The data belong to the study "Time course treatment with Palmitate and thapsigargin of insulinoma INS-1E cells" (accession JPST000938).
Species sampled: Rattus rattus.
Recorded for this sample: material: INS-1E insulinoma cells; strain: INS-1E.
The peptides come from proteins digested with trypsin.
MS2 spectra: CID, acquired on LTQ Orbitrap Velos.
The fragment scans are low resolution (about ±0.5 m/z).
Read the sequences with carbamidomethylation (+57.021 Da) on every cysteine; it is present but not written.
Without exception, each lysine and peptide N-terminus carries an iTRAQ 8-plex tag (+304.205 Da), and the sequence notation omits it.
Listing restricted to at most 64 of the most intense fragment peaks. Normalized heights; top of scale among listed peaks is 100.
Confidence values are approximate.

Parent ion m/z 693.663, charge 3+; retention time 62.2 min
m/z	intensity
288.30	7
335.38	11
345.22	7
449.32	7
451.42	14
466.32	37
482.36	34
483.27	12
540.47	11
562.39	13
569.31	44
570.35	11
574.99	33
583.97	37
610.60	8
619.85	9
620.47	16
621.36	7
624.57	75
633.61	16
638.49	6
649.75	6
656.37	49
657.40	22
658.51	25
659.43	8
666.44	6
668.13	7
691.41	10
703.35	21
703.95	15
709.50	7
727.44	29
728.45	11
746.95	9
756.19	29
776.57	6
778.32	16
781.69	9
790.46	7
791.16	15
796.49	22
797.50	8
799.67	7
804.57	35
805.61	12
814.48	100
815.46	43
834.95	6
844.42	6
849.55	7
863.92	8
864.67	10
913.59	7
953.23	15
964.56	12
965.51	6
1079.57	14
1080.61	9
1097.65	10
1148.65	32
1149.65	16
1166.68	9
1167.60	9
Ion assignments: 335.38 is y2; 482.36 is y3; 569.31 is y4; 656.37 is y5; 727.44 is y6; 814.48 is y7; 913.59 is y8; 449.32 is b2; 562.39 is b3; 691.41 is b4; 804.57 is b5; 964.56 is b6; 1079.57 is b7; 540.47 is b7^2+; 1166.68 is b8; 583.97 is b8^2+; 633.61 is b9^2+; 756.19 is b12^2+; 799.67 is b13^2+; 953.23 is b15^2+; 709.50 is y6-H2O; 796.49 is y7-H2O; 1148.65 is b8-H2O; 574.99 is b8-H2O^2+; 624.57 is b9-H2O^2+; 668.13 is b10-H2O^2+; 746.95 is b12-H2O^2+; 790.46 is b13-H2O^2+; 863.92 is b14-H2O^2+; 776.57 is a5; 483.27 is y3 isotope; 570.35 is y4 isotope; 657.40 is y5 isotope; 728.45 is y6 isotope; 797.50 is y7-H2O isotope; 805.61 is b5 isotope; 815.46 is y7 isotope; 965.51 is b6 isotope; 1080.61 is b7 isotope; 1149.65 is b8-H2O isotope
Match: GSLELCDSVSASSFCR
Confidence in the match: confident
Formula: C78[13C]7H139N24[15N]O31S2
Calculated mass: 2077.9715 Da
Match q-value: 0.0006
Precursor neutral mass: 2077.967 Da
Residues whose order the peaks leave open: G1-S2